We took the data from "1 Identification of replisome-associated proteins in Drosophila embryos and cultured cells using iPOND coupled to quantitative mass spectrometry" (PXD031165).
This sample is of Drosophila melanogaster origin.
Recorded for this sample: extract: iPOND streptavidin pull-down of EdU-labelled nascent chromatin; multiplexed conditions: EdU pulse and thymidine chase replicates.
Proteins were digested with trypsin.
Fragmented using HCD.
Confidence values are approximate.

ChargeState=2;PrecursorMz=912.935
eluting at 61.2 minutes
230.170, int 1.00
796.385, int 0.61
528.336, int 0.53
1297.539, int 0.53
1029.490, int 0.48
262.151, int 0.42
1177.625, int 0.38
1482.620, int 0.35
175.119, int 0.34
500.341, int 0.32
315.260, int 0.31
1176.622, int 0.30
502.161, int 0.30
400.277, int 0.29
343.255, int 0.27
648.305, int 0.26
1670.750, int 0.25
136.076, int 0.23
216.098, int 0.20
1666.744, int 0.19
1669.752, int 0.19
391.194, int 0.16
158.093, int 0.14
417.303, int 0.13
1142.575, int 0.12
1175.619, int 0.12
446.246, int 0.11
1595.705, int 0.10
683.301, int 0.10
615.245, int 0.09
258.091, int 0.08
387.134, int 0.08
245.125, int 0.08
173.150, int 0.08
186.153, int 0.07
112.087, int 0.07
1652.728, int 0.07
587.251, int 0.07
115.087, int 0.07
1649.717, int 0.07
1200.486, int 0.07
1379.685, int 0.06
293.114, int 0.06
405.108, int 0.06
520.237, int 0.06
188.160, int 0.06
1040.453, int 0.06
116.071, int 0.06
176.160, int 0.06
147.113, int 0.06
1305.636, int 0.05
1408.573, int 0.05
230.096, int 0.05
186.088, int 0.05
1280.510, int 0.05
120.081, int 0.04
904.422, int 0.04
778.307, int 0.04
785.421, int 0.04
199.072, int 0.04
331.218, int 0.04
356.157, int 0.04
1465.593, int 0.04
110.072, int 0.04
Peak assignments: 175.119 (y1), 262.151 (y2), 391.194 (y3), 520.237 (y4), 683.301 (y5), 796.385 (y6), 1040.453 (y8), 1200.486 (y9), 1297.539 (y10), 1482.620 (y12), 343.255 (b1), 400.277 (b2), 528.336 (b3), 785.421 (b5), 1029.490 (b7), 1142.575 (b8), 1305.636 (b9), 158.093 (y1-17), 245.125 (y2-17), 1280.510 (y10-17), 1408.573 (y11-17), 1465.593 (y12-17), 315.260 (a1), 500.341 (a3), 904.422 (prec-17^2), 186.088 (GQ internal), 230.096 (PC[Carbamidomethyl]-28 internal), 258.091 (PC[Carbamidomethyl] internal), 293.114 (YE internal), 387.134 (PC[Carbamidomethyl]E internal), 405.108 (C[Carbamidomethyl]ED internal), 502.161 (PC[Carbamidomethyl]ED internal), 615.245 (PC[Carbamidomethyl]EDI internal), 778.307 (PC[Carbamidomethyl]EDIY internal), 112.087 (Imm-R-17), 136.076 (Imm-Y), 230.170 (whole tag)
Top hit: [TMT6plex]-IGQPC[Carbamidomethyl]EDIYEESR - 99%
Mods: a TMT 6/10/11-plex tag on the N-terminus and carbamidomethylation on C5
Molecular formula: C74[13C]4H122N19[15N]O28S
Theoretical neutral mass: 1823.8563 Da
Cleavages seen: 11 of 12
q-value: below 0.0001
Neutral mass: 1823.855 Da
Residues whose order the peaks leave open: E6-D7